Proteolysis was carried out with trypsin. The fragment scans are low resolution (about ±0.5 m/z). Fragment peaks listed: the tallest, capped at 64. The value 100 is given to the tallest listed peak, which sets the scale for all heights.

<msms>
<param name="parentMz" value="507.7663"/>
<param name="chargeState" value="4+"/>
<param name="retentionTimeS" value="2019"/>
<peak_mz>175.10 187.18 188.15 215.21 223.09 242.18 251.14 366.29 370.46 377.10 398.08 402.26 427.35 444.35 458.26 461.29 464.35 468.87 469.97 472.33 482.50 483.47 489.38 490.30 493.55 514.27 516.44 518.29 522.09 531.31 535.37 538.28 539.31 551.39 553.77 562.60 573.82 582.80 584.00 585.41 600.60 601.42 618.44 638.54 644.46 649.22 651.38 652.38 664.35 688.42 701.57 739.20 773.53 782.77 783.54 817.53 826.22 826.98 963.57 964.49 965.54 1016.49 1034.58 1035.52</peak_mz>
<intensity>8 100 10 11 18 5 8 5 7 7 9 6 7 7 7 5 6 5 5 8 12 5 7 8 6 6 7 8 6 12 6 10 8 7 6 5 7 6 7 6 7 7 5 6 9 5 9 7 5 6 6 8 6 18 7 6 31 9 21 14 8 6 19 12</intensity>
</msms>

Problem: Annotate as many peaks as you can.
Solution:
* 538.28 = y5
* 651.38 = y6
* 963.57 = y9
* 482.50 = y9++
* 1034.58 = y10
* 638.54 = y12++
* 739.20 = y14++
* 782.77 = y15++
* 215.21 = b2
* 187.18 = a2
* 826.22 = y16++ or b15++
* 964.49 = y9 M+1
* 1035.52 = y10 M+1

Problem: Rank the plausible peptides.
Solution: TIYSSSNLKAPSKLC(+57.02)SGSK - firm, 99%

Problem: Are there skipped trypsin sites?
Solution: Uncut after K9 and K13; total 2.